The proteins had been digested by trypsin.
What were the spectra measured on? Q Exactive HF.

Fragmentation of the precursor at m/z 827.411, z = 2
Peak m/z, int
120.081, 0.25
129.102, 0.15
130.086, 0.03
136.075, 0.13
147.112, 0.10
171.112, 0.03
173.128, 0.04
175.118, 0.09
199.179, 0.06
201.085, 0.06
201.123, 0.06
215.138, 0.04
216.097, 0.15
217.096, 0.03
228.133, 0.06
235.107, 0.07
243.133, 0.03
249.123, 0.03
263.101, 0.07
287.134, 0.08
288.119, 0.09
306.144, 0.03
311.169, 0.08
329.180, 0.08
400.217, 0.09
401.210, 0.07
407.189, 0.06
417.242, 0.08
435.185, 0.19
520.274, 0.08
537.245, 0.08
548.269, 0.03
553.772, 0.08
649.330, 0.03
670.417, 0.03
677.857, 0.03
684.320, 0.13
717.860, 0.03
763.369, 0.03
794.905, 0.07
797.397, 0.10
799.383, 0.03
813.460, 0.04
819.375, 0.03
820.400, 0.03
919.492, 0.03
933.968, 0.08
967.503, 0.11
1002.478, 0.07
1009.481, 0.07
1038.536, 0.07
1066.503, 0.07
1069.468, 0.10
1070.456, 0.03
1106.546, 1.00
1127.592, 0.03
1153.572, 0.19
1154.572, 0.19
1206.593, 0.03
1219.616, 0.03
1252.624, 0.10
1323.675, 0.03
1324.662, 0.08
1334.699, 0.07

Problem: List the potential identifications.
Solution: {"FSAEIPGGIYSDLER": "secure, 99%"}

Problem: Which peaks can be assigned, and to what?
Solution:
1106.55 y10
120.08 immonium F
435.19 b4
684.32 b7-H2O
136.08 immonium Y
288.12 int SAE
400.22 y3-NH3
175.12 y1
553.77 y10^2+
417.24 y3
287.13 y2-NH3
520.27 a5
1009.48 y9
235.11 b2
228.13 int GGI
407.19 a4
201.09 int AE
215.14 int EI-CO
217.10 b2-H2O
243.13 int EI
548.27 b5
306.14 b3
171.11 int GI
1219.62 y11
Another precursor seems to contribute: ISQAVDAGIIFSTDSK (2+, m/z 826.43): y1 147.11, b2 201.12, b3 329.18, y5 537.25, y7 797.40, y9 967.50, y10 1038.54, y11 1153.57, y13 1323.68